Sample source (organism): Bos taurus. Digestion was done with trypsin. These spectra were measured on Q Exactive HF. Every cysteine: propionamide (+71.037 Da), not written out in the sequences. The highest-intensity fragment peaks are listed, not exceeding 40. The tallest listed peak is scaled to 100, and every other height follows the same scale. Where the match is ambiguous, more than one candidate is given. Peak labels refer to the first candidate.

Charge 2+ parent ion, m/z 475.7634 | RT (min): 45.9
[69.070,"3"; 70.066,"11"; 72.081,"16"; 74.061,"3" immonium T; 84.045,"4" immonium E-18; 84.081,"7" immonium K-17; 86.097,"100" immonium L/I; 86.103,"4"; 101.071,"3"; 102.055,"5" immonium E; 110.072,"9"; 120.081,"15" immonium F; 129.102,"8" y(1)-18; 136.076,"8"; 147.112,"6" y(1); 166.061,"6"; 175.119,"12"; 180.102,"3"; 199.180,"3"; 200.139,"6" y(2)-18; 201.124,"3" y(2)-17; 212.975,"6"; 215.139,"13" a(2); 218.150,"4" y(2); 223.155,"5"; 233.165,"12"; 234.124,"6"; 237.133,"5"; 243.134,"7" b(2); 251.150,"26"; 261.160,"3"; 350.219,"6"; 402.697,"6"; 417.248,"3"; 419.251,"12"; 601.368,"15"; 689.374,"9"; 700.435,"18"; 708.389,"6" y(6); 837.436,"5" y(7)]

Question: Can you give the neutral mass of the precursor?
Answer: 949.512 Da. Working: subtract the proton mass 1.00728 from the m/z, then multiply by 2.

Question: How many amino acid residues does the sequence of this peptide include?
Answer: The peptide has 8 residues.

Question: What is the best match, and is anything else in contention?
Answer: IEEFTLAK (confident)